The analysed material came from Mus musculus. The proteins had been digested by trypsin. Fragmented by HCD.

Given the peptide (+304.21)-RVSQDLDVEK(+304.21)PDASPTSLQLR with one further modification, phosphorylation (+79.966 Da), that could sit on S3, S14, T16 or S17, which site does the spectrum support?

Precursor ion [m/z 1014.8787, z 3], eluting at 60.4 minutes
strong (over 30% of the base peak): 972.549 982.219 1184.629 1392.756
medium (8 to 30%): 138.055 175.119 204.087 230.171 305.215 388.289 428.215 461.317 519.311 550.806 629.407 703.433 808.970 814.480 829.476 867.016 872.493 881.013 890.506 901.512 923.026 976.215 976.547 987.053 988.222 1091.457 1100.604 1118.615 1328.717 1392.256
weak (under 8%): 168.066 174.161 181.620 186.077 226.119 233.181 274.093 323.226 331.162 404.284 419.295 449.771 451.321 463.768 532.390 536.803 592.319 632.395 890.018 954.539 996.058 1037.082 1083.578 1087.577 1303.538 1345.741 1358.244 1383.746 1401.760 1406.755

The site is S3, that is, (+304.21)-RVS(+79.97)QDLDVEK(+304.21)PDASPTSLQLR. Localization to S3 is in line with y14²⁺ at 923.026, y9 at 972.549 and y11 at 1184.629; localization to S14 is not. Compatible with y7 at 814.480, y9 at 972.549 and y11 at 1184.629: S3. Not compatible: T16. S3 fits y7 at 814.480, y9 at 972.549 and y11 at 1184.629; the alternative, S17, fails to.

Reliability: near certain
Annotated peaks:
  175.119 y1
  305.215 whole tag
  461.317 b1
  532.390 a2
  550.806 b7-H3PO4²⁺
  629.407 b3-H3PO4
  808.970 y12²⁺
  814.480 y7
  872.493 b5-H3PO4
  881.013 b10-H3PO4²⁺
  901.512 y8
  923.026 y14²⁺
  954.539 y9-H2O
  972.549 y9
  982.219 p-H3PO4³⁺
  987.053 b12-H3PO4²⁺
  1037.082 y16²⁺
  1087.577 y10
  1100.604 b7-H3PO4
  1184.629 y11
  1328.717 b9-H3PO4